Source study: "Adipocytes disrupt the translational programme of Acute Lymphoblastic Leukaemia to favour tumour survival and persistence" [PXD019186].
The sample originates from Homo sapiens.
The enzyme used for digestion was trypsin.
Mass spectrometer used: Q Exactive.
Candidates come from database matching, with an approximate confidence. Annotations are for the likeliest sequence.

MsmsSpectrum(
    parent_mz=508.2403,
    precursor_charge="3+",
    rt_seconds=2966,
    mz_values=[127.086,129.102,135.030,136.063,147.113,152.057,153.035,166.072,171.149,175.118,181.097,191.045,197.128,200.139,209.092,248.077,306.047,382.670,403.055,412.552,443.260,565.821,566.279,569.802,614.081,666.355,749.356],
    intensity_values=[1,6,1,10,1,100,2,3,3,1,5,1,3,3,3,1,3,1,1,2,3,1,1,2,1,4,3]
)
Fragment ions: 147.11 is y(1) +K, 443.26 is y(4) +PQA, 382.67 is y(7)++ +PGS(ph), 566.28 is y(11)++, 129.10 is y(1)-H2O, 200.14 is y(2)-H2O, 666.36 is y(7)-H3PO4, 565.82 is y(12)-H3PO4++, 197.13 is b(2)-H3PO4
Peptide: IT(ph)PPAAKPGS(ph)PQAK
ID confidence: high, 90%
Intensity explained: 14%; Backbone bonds with an ion: 4 of 13; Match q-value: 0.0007; From protein: Nuclear pore complex protein Nup214 (NUP214, P35658); Residues: 669-682; Neutral mass: 1521.699 Da; Residues whose order the peaks leave open: I1-P3, P4-K7, P8-S10, P11-A13